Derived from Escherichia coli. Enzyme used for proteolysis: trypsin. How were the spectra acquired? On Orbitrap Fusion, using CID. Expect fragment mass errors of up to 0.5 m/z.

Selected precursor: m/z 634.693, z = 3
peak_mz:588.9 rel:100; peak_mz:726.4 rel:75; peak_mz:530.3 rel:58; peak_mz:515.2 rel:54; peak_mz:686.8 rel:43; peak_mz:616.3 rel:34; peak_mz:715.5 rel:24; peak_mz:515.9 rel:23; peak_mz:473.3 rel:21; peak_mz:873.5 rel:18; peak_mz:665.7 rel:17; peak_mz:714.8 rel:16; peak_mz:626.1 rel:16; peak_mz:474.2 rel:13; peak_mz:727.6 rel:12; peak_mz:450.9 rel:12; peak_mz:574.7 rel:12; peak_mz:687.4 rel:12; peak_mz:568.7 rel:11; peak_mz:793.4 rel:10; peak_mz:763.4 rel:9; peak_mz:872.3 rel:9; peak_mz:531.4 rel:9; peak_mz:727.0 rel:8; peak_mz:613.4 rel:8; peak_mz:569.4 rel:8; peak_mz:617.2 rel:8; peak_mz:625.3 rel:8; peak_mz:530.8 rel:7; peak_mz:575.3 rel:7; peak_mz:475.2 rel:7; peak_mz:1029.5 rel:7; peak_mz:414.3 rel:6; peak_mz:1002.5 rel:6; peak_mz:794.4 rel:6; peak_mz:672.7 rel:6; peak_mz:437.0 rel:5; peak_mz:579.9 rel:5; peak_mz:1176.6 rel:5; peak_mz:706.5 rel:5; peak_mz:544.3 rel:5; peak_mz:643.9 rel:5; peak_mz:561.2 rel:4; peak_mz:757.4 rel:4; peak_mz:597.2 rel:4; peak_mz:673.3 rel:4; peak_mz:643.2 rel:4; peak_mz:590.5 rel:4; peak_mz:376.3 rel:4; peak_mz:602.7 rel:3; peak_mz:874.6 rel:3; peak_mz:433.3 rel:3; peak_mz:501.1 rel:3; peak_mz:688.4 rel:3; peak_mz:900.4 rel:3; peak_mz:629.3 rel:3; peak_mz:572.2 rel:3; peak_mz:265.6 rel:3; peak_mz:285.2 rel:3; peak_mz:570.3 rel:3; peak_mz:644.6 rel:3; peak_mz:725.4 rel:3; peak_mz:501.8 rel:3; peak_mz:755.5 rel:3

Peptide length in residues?
Peptide length = 13 residues.

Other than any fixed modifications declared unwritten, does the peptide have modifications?
The answer is yes: a TMT 6/10/11-plex tag on the N-terminus and a TMT 6/10/11-plex tag on K13.

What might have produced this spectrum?
[+229.1629]-SALDFHEFPVPGK[+229.1629]
How sure: 99%

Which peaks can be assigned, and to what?
265.6,y3^2
376.3,y1
433.3,y2
450.9,b6^2
473.3,a3
501.8,y7^2
515.2,b7^2
530.3,y3
588.9,b8^2
616.3,b4
617.2,b4 iso1
629.3,y4
643.9,y9^2
686.8,b10^2
726.4,y5
763.4,b5
793.4,y12^2
873.5,y6
874.6,y6 iso1
900.4,b6
1002.5,y7
1029.5,b7
1176.6,b8

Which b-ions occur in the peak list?
b4, b5, b6, b7, b8 and b10.

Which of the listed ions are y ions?
y1, y2, y3, y4, y5, y6, y7, y9 and y12.

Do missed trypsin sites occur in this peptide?
None.